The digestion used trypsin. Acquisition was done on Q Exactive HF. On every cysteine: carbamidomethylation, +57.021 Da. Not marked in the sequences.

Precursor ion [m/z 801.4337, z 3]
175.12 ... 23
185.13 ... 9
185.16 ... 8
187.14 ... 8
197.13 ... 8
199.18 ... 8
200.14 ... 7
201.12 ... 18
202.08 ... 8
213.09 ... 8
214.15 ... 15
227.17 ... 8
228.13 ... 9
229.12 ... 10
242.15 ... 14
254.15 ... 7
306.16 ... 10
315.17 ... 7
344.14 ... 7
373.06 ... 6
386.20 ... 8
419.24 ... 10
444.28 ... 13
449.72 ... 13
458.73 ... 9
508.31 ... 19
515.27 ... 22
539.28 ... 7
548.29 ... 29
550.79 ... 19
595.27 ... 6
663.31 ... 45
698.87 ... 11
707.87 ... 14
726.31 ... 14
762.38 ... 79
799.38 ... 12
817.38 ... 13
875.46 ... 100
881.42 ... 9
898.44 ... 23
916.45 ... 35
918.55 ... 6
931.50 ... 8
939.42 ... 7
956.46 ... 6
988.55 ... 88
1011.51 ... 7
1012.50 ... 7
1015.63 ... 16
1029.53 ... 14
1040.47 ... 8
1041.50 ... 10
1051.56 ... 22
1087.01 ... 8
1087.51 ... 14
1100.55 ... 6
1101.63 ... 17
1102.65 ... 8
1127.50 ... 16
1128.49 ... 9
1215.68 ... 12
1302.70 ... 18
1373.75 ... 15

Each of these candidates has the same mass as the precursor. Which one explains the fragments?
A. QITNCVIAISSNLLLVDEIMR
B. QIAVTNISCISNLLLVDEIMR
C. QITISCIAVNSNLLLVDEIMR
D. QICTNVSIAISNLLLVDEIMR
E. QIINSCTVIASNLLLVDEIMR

It's E: QIINSCTVIASNLLLVDEIMR. Matches among the b and y ions: 12 for A, 12 for B, 12 for C, 13 for D and 16 for E.

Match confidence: secure
Ion assignments:
175.12  y1
185.13  int IA
199.18  int II-CO
200.14  int IN-CO
201.12  int TV
202.08  int NS
214.15  a2
227.17  int II
228.13  int IN
242.15  b2
306.16  y2
315.17  int INS
344.14  int VDE
386.20  int IASN
419.24  y3
539.28  b5-NH3
548.29  y4
663.31  y5
762.38  y6
799.38  b7-H2O
817.38  b7
875.46  y7
898.44  b8-H2O
916.45  b8
988.55  y8
1012.50  b9-NH3
1029.53  b9
1101.63  y9
1215.68  y10
1302.70  y11
1373.75  y12